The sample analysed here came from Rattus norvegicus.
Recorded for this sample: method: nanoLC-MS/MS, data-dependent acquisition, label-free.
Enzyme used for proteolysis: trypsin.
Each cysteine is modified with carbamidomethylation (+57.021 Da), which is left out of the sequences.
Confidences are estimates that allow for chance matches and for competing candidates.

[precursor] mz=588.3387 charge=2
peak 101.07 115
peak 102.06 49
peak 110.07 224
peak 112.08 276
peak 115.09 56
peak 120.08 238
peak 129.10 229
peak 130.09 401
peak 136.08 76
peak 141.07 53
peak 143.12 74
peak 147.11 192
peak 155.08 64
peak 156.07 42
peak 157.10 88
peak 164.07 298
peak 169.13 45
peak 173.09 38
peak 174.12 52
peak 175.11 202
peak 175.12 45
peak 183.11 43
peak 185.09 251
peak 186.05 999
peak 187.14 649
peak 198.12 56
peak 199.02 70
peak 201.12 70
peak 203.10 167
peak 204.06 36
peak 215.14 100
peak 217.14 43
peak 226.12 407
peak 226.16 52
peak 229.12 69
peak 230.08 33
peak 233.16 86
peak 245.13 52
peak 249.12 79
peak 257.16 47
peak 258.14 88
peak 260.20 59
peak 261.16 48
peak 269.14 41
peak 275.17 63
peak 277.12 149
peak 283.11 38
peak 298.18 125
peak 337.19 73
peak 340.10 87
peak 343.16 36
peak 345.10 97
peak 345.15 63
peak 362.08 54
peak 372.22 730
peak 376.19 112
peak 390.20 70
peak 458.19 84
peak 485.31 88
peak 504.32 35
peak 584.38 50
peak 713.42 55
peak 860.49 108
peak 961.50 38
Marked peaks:
y1 +K	147.11
y2 +Q	275.17
y3 +P	372.22
y4 +L	485.31
y5 +V	584.38
y6 +E	713.42
y7 +F	860.49
b2 +TT	203.10
y1-H2O	129.10
y1-NH3	130.09
y2-H2O	257.16
y2-NH3	258.14
b2-H2O	185.09
b3-H2O	298.18
a2	175.11
int. FEV	376.19
int. IFE	390.20
Q immonium	101.07
E immonium	102.06
F immonium	120.08
Proposed sequence: TTIFEVLPQK
Match probability: 0.99
Modifications: none
Formula: C55H90N12O16
Intensity explained: 39%
Bonds covered: 8 of 9
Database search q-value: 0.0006